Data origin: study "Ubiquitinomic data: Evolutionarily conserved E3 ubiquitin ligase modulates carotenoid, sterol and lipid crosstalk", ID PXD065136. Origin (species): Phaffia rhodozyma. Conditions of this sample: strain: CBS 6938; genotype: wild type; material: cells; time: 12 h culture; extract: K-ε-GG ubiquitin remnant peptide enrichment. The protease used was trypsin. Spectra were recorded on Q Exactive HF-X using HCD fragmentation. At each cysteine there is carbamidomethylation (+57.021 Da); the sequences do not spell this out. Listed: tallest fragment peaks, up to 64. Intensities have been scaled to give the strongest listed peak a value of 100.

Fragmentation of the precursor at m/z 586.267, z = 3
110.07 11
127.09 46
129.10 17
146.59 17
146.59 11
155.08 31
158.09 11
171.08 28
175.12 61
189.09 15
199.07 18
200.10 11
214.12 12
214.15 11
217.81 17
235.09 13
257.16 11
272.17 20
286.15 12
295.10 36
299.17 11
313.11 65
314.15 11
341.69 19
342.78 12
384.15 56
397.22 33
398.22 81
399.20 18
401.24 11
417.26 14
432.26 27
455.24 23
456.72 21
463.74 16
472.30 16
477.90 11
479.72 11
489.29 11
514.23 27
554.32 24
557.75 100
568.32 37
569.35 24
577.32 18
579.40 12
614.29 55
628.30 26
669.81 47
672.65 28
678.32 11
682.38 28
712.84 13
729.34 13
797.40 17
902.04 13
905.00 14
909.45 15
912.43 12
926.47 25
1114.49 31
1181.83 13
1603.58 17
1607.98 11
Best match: ESNAQISDDDGAHK[GG]R
Conf.: confident
Modifications: a diglycine remnant of ubiquitin on K14 | Elemental formula: C68H109N25O30 | Calculated mass: 1755.7772 Da | Matched intensity: 45% | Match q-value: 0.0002 | Neutral mass: 1755.779 Da | Residues the ladder does not order: E1-A4, G11-A12
Explained peaks: 175.12 = y1, 417.26 = y2, 554.32 = y3, 682.38 = y5, 341.69 = y5++, 797.40 = y6, 399.20 = y6++, 912.43 = y7, 456.72 = y7++, 514.23 = y8++, 1114.49 = y9, 557.75 = y9++, 614.29 = y10++, 678.32 = y11++, 158.09 = y1-NH3, 669.81 = y11-NH3++, 199.07 = b2-H2O, 313.11 = b3-H2O, 384.15 = b4-H2O, 189.09 = a2, 200.10 = internal AQ, 314.15 = internal NAQ, 110.07 = immonium H